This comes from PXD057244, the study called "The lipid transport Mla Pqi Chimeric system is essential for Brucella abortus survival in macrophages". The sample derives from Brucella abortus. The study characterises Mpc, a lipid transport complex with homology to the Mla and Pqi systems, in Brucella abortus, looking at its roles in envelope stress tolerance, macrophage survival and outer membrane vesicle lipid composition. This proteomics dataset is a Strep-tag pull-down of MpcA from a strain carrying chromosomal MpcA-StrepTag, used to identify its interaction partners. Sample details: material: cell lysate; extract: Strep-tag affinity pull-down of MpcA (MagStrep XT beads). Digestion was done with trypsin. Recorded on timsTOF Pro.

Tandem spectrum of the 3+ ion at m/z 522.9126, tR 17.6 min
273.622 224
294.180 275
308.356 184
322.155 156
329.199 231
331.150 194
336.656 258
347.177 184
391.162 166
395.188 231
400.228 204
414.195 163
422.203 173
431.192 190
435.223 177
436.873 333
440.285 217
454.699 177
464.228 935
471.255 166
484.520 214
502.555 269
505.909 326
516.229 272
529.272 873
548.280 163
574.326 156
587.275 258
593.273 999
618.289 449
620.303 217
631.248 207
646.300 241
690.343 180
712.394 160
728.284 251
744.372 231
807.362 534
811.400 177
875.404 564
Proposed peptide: M(ox)KDLNAADVEAAM(ox)R, 0.99
Monoisotopic mass: 1565.7178 Da
Share of listed intensity explained: 54%
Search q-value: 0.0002
Measured neutral mass: 1565.716 Da
Order not fixed by the main ion series: M1-K2, L4-N5, M13-R14
Ions assigned: 322.155 (y2), 464.228 (y4), 593.273 (y5), 807.362 (y7), 646.300 (y12(2+)), 391.162 (b3), 618.289 (b5), 875.404 (b8), 400.228 (y4-CH4SO), 529.272 (y5-CH4SO), 395.188 (y7-H2O(2+)), 431.192 (y8-NH3(2+)), 336.656 (b6-NH3(2+)), 811.400 (b8-CH4SO), 414.195 (int DLNA), 471.255 (int KDLN)